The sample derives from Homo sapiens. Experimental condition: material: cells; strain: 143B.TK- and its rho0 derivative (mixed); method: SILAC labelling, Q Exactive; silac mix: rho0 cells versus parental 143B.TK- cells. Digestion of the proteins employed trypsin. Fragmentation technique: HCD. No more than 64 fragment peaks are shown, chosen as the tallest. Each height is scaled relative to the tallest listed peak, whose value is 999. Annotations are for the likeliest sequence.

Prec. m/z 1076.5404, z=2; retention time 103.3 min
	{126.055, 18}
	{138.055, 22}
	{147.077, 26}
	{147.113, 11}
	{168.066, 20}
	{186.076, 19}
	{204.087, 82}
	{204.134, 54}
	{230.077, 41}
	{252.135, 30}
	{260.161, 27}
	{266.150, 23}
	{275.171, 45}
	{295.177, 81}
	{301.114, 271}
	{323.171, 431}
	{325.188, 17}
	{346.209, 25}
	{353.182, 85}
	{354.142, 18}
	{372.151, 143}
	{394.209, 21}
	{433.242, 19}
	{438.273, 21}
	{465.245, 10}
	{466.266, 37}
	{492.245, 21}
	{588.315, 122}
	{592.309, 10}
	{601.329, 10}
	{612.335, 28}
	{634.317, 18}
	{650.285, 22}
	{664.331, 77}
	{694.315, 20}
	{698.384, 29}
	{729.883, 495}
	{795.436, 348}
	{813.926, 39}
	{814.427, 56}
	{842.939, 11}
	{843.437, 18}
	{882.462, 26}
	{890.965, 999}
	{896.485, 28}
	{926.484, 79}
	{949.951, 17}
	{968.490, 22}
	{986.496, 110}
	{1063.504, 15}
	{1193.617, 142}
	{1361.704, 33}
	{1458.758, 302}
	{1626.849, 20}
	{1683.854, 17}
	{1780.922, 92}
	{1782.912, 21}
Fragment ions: 890.965: y20 2+, 729.883: y16 2+, 323.171: int APGP, 795.436: y9, 1458.758: y16, 301.114: b3, 372.151: b4, 1193.617: y13, 1780.922: y20, 353.182: int PPAS, 926.484: y21 2+, 814.427: y18 2+ isotope, 204.134: y2, 275.171: y3, 230.077: b2, 813.926: y18 2+, 1361.704: y15, 252.135: int PGP, 698.384: y8, 896.485: y10, 346.209: y4, 266.150: int PAP, 492.245: int PPAPE, 694.315: b8, 1626.849: y18, 433.242: y5, 354.142: b4-H2O, 147.113: y1, 601.329: y7
Best match: [+43.0058]-GEAAPGPAPPAPEATPPPASAAGK, probability 99%
Modified residues: carbamylation on the N-terminus
Theoretical neutral mass: 2151.0596 Da
Error: +3.1 ppm
Protein: Ribosome biogenesis protein SLX9 homolog (SLX9, Q9NSI2)
Organism: Homo sapiens
Precursor neutral mass: 2151.066 Da